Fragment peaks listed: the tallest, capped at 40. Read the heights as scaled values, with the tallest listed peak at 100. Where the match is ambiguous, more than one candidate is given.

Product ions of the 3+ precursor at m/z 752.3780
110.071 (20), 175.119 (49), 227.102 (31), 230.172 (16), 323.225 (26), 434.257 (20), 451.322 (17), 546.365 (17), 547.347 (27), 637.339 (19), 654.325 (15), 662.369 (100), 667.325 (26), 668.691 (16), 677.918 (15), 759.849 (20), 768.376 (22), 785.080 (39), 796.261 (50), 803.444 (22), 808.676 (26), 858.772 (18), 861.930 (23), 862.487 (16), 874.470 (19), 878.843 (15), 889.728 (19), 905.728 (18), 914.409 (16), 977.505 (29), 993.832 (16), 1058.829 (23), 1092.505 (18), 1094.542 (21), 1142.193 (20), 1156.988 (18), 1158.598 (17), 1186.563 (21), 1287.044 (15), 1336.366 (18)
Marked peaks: y1 = 175.119; b1 = 434.257; b2 = 547.347; b3 = 662.369; y5 = 667.325; y6 = 768.376; y7-CH4SO = 803.444; b5 = 862.487; b6 = 977.505
Rank 1: [TMTpro]-ELDLSDANPEVTMTM[Oxidation]LR [0.55]; else [TMTpro]-ELDLSDANPEVTM[Oxidation]TMLR [0.40]
Protein: Rabankyrin-5 (ANKFY1, Q9P2R3)
Organism: Homo sapiens

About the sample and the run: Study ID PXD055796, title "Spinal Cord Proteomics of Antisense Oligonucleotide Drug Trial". Derived from Homo sapiens. Conditions of this sample: run type: fraction series; material: spinal cord tissue; extract: high-pH reversed-phase peptide fraction; fraction: 54. Cleaved with trypsin. The instrument was Orbitrap Astral, and the fragmentation method was HCD.